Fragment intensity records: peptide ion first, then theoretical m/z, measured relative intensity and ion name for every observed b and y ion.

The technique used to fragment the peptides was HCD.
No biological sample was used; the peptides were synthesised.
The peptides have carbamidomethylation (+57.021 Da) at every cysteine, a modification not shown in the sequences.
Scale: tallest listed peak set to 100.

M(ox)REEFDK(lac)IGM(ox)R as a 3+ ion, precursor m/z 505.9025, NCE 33
379.176/100 (y3)
492.260/47 (y4)
824.324/38 (b6)
562.229/28 (b4)
1024.440/22 (b7)
175.119/14 (y1)
709.297/11 (b5)
692.376/8 (y5)
807.403/7 (y6)
246.634/5 (y4^2)
433.186/4 (b3)
281.618/3 (b4^2)
322.154/3 (y2)
346.692/3 (y5^2)
512.724/3 (b7^2)
304.144/2 (b2)
217.097/1 (b3^2)

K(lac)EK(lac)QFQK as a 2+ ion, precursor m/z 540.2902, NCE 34
147.113/100 (y1)
750.414/82 (y5)
879.457/62 (y6)
530.282/51 (b3)
422.240/45 (y3)
330.166/31 (b2)
658.341/27 (b4)
275.171/23 (y2)
550.298/18 (y4)
805.409/17 (b5)

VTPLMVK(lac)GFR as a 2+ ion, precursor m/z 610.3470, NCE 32
809.434/100 (y6)
510.289/96 (y8^2)
201.123/65 (b2)
1019.571/64 (y8)
678.393/53 (y5)
379.209/44 (y3)
579.325/39 (y4)
922.518/33 (y7)
175.119/31 (y1)
298.176/16 (b3)
405.221/8 (y6^2)
411.260/8 (b4)
641.369/8 (b6)
322.187/6 (y2)
560.813/5 (y9^2)
542.301/4 (b5)
339.700/3 (y5^2)
841.485/1 (b7)
449.757/1 (b8^2)
1120.618/1 (y9)
461.763/1 (y7^2)
421.246/1 (b7^2)

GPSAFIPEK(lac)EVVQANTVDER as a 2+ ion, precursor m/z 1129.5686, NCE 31
573.303/100 (b6)
175.119/92 (y1)
304.162/60 (y2)
1685.834/56 (y14)
460.219/33 (b5)
313.151/32 (b4)
804.385/31 (y7)
843.421/27 (y14^2)
932.443/27 (y8)
242.114/24 (b3)
1259.623/23 (y11)
614.316/22 (b11^2)
1031.512/20 (y9)
899.963/17 (y15^2)
1042.513/17 (b19^2)
1128.557/17 (b10)
670.356/16 (b7)
733.348/12 (y6)
1459.739/11 (y12)
518.257/9 (y4)
1326.694/7 (b12)
870.944/6 (b16^2)
1101.058/6 (y19^2)
1740.880/4 (b16)
973.497/2 (y16^2)
1798.918/1 (y15)

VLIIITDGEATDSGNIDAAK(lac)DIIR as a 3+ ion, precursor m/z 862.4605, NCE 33
973.531/100 (y8)
213.160/88 (b2)
175.119/80 (y1)
326.244/66 (b3)
858.504/44 (y7)
439.328/28 (b4)
516.314/26 (y4)
288.203/23 (y2)
787.467/22 (y6)
401.287/18 (y3)
1086.615/16 (y9)
716.430/16 (y5)
1257.680/13 (y11)

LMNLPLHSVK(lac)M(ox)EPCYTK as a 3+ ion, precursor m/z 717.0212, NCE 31
245.132/100 (b2)
359.175/97 (b3)
147.113/61 (y1)
248.160/35 (y2)
411.224/25 (y3)
569.312/20 (b5)
334.657/9 (y5^2)
665.805/8 (y10^2)
1243.570/6 (y9)
944.385/5 (y7)
622.289/5 (y9^2)
741.378/5 (b12^2)
676.857/5 (b11^2)
603.339/3 (b10^2)
503.281/2 (b9^2)
1580.745/2 (y12)
472.696/2 (y7^2)
797.350/2 (y6)

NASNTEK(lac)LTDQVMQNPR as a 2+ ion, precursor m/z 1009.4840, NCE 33
1088.515/100 (y9)
1201.599/77 (y10)
272.172/55 (y2)
645.314/52 (y5)
1401.715/49 (y11)
872.441/44 (y7)
987.468/40 (y8)
386.215/34 (y3)
186.087/27 (b2)
514.273/24 (y4)
744.382/21 (y6)
873.428/20 (y14^2)
1530.758/19 (y12)
175.119/13 (y1)
1631.806/13 (y13)
488.210/10 (b5)
817.369/7 (b7)
617.253/6 (b6)
273.119/5 (b3)
1745.849/5 (y14)
387.162/4 (b4)
930.453/4 (b8)

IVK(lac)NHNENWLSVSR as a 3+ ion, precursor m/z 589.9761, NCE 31
175.119/100 (y1)
448.251/91 (y4)
561.336/53 (y5)
778.384/44 (y12^2)
827.918/35 (y13^2)
621.305/23 (y10^2)
213.160/21 (b2)
678.326/20 (y11^2)
361.219/17 (y3)
1021.506/12 (b8)
747.415/11 (y6)
990.500/10 (y8)
262.151/9 (y2)
454.235/7 (b7^2)
511.257/5 (b8^2)
1207.585/4 (b9)
1104.543/3 (y9)
1355.645/3 (y11)
907.463/2 (b7)

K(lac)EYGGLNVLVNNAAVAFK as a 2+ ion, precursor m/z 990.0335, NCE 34
330.166/100 (b2)
365.218/63 (y3)
834.447/55 (y8)
493.229/49 (b3)
1046.599/46 (y10)
294.181/42 (y2)
464.287/41 (y4)
933.515/41 (y9)
147.113/35 (y1)
535.324/32 (y5)
1259.711/23 (y12)
606.361/21 (y6)
1145.668/17 (y11)
720.404/16 (y7)
1486.838/13 (y15)
607.272/9 (b5)
720.356/9 (b6)
1649.901/7 (y16)
1429.816/6 (y14)
722.875/5 (b13^2)
550.251/5 (b4)
573.314/4 (b10^2)
1372.795/4 (y13)
523.779/4 (b9^2)

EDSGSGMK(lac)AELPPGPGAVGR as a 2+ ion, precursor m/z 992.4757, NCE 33
807.447/100 (y9)
1120.611/26 (y12)
920.531/20 (y10)
1320.727/13 (y13)
1049.574/12 (y11)
710.394/11 (y8)
175.119/10 (y1)
613.342/5 (y7)
556.320/4 (y6)
1064.420/4 (b10)
232.140/3 (y2)
864.340/3 (b8)

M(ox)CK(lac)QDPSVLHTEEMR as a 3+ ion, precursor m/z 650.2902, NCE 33
599.798/100 (y10^2)
802.351/94 (y6)
665.292/71 (y5)
915.435/55 (y7)
306.159/40 (y2)
1198.589/40 (y10)
175.119/37 (y1)
401.679/30 (y6^2)
657.311/19 (y11^2)
564.245/18 (y4)
458.221/14 (y7^2)
1014.504/14 (y8)
1101.536/13 (y9)
821.399/12 (y13^2)
551.271/11 (y9^2)
1313.615/10 (y11)
721.341/9 (y12^2)
507.755/6 (y8^2)
435.202/6 (y3)
517.718/4 (b8^2)
1441.674/3 (y12)